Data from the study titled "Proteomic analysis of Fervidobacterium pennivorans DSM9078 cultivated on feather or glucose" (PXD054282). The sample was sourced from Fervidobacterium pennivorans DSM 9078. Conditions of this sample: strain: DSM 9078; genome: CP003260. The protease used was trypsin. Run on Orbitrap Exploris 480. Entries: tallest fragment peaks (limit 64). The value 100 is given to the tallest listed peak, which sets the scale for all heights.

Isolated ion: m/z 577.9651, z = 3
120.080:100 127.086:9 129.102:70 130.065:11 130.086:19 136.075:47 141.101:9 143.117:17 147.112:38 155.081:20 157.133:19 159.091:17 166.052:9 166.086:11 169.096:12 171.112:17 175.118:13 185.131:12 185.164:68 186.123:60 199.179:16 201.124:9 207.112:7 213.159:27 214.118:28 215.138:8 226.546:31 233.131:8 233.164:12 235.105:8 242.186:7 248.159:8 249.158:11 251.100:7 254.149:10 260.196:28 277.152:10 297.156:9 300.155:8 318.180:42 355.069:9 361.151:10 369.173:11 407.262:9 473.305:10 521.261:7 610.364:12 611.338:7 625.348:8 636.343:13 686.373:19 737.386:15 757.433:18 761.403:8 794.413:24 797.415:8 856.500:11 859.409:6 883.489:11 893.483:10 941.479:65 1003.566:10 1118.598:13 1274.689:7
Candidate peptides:
#1 NVM[Oxidation]PGVDFVFHAAALK [99%]
Mods: oxidation on M3 | Formula: C80H122N20O21S | Precursor error: -4.6 ppm | Intensity explained: 41% | Bonds covered: 11 of 15 | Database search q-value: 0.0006 | Source protein: UDP-glucose 4-epimerase (Ferpe_0104, H9U9S3) | Species: Fervidobacterium pennivorans | Precursor neutral mass: 1730.873 Da | Stretches of unproven order: N1-V2, G5-V6
Peak identities:
120.080: Imm-F
129.102: y1-H2O
186.123: a2
147.112: y1
260.196: y2
214.118: b2
130.086: y1-NH3
686.373: y13(2+)
757.433: y7
1118.598: y10
610.364: y6
369.173: internal PGVD
856.500: y8
254.149: internal PGV
1003.566: y9
473.305: y5
361.151: b3
297.156: b3-CH4SO
242.186: y2-H2O
1274.689: y12